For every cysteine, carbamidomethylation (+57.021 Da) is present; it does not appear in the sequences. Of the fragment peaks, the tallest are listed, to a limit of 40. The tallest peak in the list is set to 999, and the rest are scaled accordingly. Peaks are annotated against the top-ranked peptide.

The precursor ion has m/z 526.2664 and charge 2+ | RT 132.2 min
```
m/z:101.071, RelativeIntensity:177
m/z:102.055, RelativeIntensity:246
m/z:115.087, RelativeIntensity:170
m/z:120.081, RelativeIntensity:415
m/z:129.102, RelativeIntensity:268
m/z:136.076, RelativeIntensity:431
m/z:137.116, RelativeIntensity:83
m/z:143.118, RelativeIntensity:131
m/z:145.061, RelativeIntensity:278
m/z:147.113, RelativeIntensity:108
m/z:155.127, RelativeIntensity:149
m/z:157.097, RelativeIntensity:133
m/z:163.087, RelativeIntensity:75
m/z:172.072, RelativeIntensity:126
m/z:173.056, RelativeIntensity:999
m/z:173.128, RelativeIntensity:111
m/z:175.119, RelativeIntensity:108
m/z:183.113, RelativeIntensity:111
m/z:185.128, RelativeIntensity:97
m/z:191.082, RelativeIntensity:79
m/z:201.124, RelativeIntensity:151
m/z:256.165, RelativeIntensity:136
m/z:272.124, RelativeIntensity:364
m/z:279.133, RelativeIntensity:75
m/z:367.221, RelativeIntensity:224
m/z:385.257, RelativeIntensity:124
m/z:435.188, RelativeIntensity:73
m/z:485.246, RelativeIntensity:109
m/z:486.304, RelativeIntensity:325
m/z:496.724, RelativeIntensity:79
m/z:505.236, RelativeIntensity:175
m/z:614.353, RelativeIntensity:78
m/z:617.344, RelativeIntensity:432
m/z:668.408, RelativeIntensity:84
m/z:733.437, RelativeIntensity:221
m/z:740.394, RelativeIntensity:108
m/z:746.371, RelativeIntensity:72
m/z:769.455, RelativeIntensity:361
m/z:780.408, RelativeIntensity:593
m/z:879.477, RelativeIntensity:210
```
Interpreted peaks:
- 102.055: E immonium
- 136.076: Y immonium
- 145.061: a1
- 173.056: b1
- 175.119: y1
- 272.124: b2
- 385.257: y3
- 435.188: b3
- 486.304: y4
- 617.344: y5
- 780.408: y6
- 879.477: y7
Plausible peptides:
1. (+43.01)-EVYMTPLR (near certain)
Modified residues: carbamylation on the N-terminus | Elemental formula: C46H74N12O14S | Error: +1.4 ppm | Protein's organism: Homo sapiens

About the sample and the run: Sample from Homo sapiens. Sample details: material: cells; strain: 143B.TK- and its rho0 derivative (mixed); method: SILAC labelling, Q Exactive; silac mix: rho0 cells versus parental 143B.TK- cells. Protein cleavage by trypsin. MS2 fragmentation method: HCD.